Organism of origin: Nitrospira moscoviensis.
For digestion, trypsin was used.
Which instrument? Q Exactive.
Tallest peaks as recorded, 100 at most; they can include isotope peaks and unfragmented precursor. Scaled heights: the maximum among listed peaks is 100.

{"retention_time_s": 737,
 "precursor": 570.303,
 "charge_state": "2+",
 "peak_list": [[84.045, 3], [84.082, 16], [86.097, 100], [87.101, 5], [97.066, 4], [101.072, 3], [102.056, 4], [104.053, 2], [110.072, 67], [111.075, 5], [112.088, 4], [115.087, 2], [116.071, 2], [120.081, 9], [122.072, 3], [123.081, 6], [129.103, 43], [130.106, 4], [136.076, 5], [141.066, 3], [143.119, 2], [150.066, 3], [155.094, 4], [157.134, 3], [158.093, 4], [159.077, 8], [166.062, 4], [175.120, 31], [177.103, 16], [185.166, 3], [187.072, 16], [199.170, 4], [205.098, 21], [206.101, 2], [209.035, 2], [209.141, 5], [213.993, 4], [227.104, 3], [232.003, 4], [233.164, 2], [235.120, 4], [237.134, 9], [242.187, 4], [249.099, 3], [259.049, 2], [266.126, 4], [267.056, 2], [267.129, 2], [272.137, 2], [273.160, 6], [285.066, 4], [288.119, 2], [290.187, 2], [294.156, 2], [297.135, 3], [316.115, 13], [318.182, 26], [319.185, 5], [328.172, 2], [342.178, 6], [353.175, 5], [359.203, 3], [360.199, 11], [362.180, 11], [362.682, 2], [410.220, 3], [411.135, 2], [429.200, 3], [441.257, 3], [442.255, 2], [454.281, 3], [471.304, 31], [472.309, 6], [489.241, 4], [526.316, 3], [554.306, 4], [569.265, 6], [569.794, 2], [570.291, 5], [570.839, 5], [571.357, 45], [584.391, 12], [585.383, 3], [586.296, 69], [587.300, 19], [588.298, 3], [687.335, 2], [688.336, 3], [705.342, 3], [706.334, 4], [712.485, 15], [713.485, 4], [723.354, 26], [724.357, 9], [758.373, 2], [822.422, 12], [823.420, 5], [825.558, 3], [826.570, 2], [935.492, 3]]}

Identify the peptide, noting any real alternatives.
GFIVHPEANR
Confidence in the match: firm

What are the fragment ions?
  84.045 immonium E-H2O
  86.097 immonium L/I
  87.101 immonium L/I iso1
  102.056 immonium E
  110.072 immonium H
  111.075 immonium H iso1
  112.088 immonium R-NH3
  120.081 immonium F
  158.093 y1-NH3
  175.120 y1
  177.103 a2
  205.098 b2
  206.101 b2 iso1
  209.141 internal VH-CO
  227.104 internal PE
  235.120 internal HP
  237.134 internal VH
  272.137 y2-NH3
  290.187 a3
  318.182 b3
  319.185 b3 iso1
  353.175 y6-H2O 2+
  360.199 y3
  362.180 y6 2+
  362.682 y6 2+ iso1
  489.241 y4
  526.316 a5
  554.306 b5
  586.296 y5
  587.300 y5 iso1
  588.298 y5 iso2
  705.342 y6-H2O
  706.334 y6-NH3
  723.354 y6
  724.357 y6 iso1
  822.422 y7
  823.420 y7 iso1